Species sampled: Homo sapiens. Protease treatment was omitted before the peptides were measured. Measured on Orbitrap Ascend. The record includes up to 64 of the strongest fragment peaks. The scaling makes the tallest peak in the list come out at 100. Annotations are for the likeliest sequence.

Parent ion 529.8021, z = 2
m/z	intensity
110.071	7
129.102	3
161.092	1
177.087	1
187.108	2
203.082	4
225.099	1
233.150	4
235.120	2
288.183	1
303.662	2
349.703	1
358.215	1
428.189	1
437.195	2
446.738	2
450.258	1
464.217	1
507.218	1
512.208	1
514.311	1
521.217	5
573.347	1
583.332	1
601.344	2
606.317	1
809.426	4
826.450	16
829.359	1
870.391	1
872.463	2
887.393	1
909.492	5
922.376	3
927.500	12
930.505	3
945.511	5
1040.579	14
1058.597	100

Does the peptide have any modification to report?
Nope.

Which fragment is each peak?
y(2) 233.150
b(6)++ 349.703
b(4) 514.311
a(5) 573.347
b(5)-H2O 583.332
b(5) 601.344
b(7)-NH3 809.426
b(7) 826.450
b(8)-H2O 909.492
b(8) 927.500
y(8) 930.505
p 1058.597

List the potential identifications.
KTRQSPQTL
Confidence in the match: almost certain, 99%

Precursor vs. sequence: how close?
Error +1.5 ppm vs. calculated m/z 529.8013.

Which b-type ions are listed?
b4, b5, b6, b7 and b8.

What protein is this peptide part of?
Serine/threonine-protein kinase VRK3 (VRK3, Q8IV63), residues 132 to 140.